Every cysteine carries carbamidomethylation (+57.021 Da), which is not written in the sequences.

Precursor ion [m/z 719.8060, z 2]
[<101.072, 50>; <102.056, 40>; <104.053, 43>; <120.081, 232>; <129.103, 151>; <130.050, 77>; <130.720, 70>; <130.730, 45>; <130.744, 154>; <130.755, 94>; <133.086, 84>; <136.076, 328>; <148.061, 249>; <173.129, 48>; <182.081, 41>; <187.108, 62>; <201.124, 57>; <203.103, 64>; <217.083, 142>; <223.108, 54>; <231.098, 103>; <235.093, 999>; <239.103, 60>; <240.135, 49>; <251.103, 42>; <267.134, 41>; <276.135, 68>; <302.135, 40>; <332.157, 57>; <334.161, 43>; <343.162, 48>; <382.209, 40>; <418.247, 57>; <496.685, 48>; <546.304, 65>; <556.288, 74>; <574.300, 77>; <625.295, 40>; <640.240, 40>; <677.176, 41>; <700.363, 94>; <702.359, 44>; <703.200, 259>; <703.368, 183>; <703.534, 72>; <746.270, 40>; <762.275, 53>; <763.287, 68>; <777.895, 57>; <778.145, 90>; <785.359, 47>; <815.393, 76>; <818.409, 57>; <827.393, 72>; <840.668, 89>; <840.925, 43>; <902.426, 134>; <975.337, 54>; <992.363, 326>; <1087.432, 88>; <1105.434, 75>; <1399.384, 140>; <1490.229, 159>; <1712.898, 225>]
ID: TEAESNMNDLVSE - confident, 99%
Mods: none; Molecular formula: C56H91N15O27S; Neutral mass: 1437.597 Da
What each peak is: 102.06: immonium E; 104.05: immonium M; 130.05: y1-H2O; 148.06: y1; 203.10: a2; 217.08: y2-H2O; 231.10: b2; 235.09: y2; 302.14: b3; 334.16: y3; 343.16: internal-NDL; 746.27: b7-NH3; 763.29: b7; 975.34: b9-NH3; 992.36: b9; 1087.43: b10-H2O; 1105.43: b10

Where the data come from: The sample comes from Homo sapiens. Recorded for this sample: strain: Fibro-iPSC; material: cells; treatment: untreated; extract: MHC class I immunoprecipitation (W6/32). The peptides went into the measurement without being digested by a protease. Run on Q Exactive HF.